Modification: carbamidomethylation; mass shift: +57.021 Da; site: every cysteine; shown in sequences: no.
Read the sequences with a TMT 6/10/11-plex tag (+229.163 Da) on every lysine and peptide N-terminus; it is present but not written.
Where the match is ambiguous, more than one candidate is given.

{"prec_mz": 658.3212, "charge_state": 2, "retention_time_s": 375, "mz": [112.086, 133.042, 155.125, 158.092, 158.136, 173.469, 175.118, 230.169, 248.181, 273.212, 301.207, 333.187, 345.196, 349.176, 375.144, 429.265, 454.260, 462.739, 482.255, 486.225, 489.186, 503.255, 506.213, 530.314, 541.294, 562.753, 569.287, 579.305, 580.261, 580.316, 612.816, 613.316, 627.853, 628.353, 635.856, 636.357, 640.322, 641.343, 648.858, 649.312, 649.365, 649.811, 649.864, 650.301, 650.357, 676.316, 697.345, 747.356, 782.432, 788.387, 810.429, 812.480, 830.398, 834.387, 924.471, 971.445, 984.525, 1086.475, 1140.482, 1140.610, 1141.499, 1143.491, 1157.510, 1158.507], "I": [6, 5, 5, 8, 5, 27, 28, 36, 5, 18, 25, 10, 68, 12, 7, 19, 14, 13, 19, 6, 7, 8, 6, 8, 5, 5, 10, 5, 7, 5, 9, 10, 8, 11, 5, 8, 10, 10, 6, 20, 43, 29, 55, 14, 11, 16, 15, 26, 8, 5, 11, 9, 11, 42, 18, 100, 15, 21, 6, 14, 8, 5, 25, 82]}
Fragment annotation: 175.118 (y_1 +R), 506.213 (y_4 +NCG), 676.316 (y_6 +GL), 747.356 (y_7 +A), 834.387 (y_8 +S), 971.445 (y_9 +H), 486.225 (y_9^2+), 345.196 (b_1 +D), 482.255 (b_2 +H), 569.287 (b_3 +S), 640.322 (b_4 +A), 697.345 (b_5 +G), 349.176 (b_5^2+), 810.429 (b_6 +L), 924.471 (b_7 +N), 462.739 (b_7^2+), 158.092 (y_1-17), 375.144 (y_3-17), 489.186 (y_4-17), 562.753 (b_9-17^2+), 454.260 (a_2), 541.294 (a_3), 782.432 (a_6), 649.312 (precursor-18^2+), 649.811 (precursor-17^2+), 112.086 (Imm-R-17), 133.042 (Imm-C(cam)), 230.169 (tag ion)
Ranked matches:
1. DHSAGLNCGR (99%)
Theoretical neutral mass: 1314.6302 Da | Mass error: -1.8 ppm | Share of listed intensity explained: 51% | Bond coverage: 8 of 9 | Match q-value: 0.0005 | From protein: Malate synthase (CTHT_0012510, G0S166) | Organism: Chaetomium thermophilum | Order not shown by the fragments: C8-G9
Probably co-isolated: VRPTEQAER [z=2] - 503.255 (y_4), 812.480 (b_5), 830.398 (y_7), 1140.610 (b_8)

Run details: This sample is of Thermochaetoides thermophila origin. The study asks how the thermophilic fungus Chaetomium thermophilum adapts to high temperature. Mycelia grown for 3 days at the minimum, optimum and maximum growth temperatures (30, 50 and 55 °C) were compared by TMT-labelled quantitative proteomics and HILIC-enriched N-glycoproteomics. Conditions of this sample: strain: CGMCC 3.17990; material: mycelium; medium: CCM medium; time: 3 days growth; temperature: 30, 50 and 55 °C mixed in one TMT set; fraction: 11. Protease used: trypsin. Mass spectrometer Q Exactive Plus, fragmentation HCD.